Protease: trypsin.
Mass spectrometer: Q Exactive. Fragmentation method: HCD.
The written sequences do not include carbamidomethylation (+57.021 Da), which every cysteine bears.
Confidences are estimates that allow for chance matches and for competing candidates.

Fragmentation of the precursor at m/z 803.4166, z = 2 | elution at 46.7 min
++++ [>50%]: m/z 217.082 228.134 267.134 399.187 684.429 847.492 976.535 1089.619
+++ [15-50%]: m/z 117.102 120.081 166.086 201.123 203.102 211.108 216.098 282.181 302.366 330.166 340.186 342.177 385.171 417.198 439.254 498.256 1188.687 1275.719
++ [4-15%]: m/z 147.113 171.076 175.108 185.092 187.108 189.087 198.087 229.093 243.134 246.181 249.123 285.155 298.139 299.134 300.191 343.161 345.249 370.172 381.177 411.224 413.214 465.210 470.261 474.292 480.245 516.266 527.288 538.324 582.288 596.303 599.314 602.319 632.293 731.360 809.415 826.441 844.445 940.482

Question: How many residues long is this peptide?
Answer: 15 residues.

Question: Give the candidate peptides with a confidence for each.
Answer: VQGNSLINNLANTTF [0.99]

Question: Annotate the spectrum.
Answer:
* 120.081 = imm F
* 166.086 = y1
* 211.108 = b2-NH3
* 228.134 = b2
* 249.123 = y2-H2O
* 267.134 = y2
* 285.155 = b3
* 582.288 = b6-NH3
* 599.314 = b6
* 809.415 = b8-NH3
* 826.441 = b8
* 940.482 = b9